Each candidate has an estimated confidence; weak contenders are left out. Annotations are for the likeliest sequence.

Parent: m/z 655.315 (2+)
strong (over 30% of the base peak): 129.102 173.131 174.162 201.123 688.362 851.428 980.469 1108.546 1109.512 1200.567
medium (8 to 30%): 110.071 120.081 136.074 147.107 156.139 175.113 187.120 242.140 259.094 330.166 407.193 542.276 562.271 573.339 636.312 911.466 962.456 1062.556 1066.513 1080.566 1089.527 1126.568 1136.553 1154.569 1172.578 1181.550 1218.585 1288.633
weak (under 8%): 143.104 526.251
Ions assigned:
* 573.339 = y5
* 688.362 = y6 +N[Deamidated]
* 851.428 = y7 +Y
* 980.469 = y8 +E
* 1109.512 = y9 +E
* 201.123 = b2 +SL
* 330.166 = b3 +E
* 962.456 = y8-H2O
* 173.131 = a2
* 136.074 = Y immonium
Call: SLEEYN[Deamidated]GLLDR
Est. probability: 0.99
Chemical formula: C56H88N14O22 | Calculated mass: 1308.6198 Da | Cleavages seen: 5 of 10 | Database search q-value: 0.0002 | Measured neutral mass: 1308.615 Da | Order taken from the database: S1-L2, G7-R11

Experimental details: Peptides were produced with trypsin as the protease.